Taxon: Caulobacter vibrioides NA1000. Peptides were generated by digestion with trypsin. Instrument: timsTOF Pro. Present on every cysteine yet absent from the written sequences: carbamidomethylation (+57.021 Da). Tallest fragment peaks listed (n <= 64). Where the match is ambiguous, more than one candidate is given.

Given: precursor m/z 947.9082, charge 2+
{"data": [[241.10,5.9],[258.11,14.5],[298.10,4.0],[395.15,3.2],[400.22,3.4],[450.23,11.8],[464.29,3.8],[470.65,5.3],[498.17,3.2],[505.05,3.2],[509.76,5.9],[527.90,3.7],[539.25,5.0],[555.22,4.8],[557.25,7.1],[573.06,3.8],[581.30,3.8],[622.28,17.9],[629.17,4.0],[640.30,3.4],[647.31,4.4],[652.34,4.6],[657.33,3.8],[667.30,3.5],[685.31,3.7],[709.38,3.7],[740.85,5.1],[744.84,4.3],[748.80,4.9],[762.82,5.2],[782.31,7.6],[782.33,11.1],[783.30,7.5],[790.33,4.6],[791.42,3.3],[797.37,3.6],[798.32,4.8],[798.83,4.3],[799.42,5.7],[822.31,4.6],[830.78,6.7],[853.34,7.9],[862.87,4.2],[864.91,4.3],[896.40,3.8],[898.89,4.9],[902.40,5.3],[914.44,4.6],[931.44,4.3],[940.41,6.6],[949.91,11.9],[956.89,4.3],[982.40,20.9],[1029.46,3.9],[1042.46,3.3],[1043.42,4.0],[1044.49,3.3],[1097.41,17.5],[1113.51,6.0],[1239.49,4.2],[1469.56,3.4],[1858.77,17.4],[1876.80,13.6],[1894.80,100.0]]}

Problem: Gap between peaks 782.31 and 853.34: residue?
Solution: The two peaks differ by 71.03; this matches alanine (A), residue mass 71.04.

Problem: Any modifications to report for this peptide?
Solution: None.

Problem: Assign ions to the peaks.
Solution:
ion	m/z
y4	450.23
y6 +GD	622.28
y7 +C	782.31
y8 +A	853.34
y9 +E	982.40
y10 +D	1097.41
b5	557.25
b6 +Q	685.31
b9 +LDE	1042.46
b10 +A	1113.51
b5-H2O	539.25
b6-H2O	667.30
b8-NH3	896.40
parent	1894.80

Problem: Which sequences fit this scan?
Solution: GLEQEQLDEACGDSSTR
Chance of being right: 99%

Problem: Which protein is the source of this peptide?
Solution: Pentapeptide repeats containing protein (CCNA_01968, A0A0H3CAS8), residues 231 to 247.

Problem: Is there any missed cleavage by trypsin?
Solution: Zero.